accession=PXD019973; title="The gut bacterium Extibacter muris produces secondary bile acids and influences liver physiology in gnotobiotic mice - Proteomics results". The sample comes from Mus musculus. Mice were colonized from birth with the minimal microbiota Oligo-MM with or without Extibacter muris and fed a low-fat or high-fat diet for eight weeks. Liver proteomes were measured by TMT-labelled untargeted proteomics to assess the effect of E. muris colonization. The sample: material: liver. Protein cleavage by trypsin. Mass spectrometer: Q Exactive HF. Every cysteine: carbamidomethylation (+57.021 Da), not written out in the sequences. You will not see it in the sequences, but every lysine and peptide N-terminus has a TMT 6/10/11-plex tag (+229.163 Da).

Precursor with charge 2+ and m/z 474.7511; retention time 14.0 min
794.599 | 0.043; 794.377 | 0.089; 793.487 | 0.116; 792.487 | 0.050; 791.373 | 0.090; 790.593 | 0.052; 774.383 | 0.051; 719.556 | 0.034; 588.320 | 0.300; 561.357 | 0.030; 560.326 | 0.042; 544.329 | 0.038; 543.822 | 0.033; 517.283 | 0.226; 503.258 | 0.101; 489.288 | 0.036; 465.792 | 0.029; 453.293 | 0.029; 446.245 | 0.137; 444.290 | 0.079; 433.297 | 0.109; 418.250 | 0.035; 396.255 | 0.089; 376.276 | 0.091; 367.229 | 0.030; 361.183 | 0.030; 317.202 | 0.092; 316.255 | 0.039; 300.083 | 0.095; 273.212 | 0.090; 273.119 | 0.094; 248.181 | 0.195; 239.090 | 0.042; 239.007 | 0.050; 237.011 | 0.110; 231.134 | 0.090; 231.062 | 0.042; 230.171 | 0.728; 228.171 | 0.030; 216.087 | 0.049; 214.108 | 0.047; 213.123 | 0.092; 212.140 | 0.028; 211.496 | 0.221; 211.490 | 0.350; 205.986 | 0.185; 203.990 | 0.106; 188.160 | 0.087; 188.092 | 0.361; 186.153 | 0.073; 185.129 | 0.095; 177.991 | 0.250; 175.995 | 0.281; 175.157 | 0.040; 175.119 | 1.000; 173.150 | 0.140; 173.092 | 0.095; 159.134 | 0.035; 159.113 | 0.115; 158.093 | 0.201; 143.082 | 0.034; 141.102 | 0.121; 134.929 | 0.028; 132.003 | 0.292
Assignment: SEAAADR, fairly confident
Mods: only the fixed ones; Error: +0.1 ppm; From protein: Glutamate dehydrogenase 1, mitochondrial (Glud1, P26443); Residues: 54-60; Species: Mus musculus; Measured neutral mass: 947.488 Da; Order not fixed by the main ion series: A5-D6
Matched peaks: 158.093 y(1)-17; 175.119 y(1); 230.171 cleaved tag; 273.119 y(2)-17; 317.202 b(1); 361.183 y(3); 418.250 a(2); 446.245 b(2); 489.288 a(3); 503.258 y(5); 517.283 b(3); 560.326 a(4); 588.320 b(4); 774.383 b(6)